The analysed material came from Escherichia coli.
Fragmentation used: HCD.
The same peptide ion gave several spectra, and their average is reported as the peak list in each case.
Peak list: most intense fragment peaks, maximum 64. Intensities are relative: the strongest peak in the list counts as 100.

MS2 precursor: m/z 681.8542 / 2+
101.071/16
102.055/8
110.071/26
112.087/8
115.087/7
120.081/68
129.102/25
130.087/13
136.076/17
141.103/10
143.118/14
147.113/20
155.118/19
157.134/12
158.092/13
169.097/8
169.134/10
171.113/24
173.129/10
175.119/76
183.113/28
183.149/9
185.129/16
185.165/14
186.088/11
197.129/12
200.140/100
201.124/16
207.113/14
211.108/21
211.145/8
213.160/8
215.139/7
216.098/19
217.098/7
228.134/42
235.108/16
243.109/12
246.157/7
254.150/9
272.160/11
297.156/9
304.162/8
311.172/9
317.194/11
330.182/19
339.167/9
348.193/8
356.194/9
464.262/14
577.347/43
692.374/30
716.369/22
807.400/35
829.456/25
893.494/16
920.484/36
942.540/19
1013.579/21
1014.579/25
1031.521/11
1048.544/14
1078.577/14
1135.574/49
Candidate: NLSQLDDLFAAR (99%)
Modified residues: none | Molecular formula: C59H95N17O20 | Intensity explained: 55% | From protein: Bifunctional aspartokinase/homoserine dehydrogenase 1 (thrA, P00561) | Residues: 721-732 | Species: Escherichia coli
Marked peaks:
175.119: y1
246.157: y2
317.194: y3
464.262: y4
577.347: y5
692.374: y6
807.400: y7
920.484: y8
1048.544: y9
1135.574: y10
228.134: b2
158.092: y1-17
1031.521: y9-17
211.108: b2-17
297.156: b3-18
200.140: a2
173.129: int. LS-28
183.113: int. LS-18
201.124: int. LS
216.098: int. SQ
101.071: imm Q
112.087: imm R-17
120.081: imm F
217.098: int. SQ iso1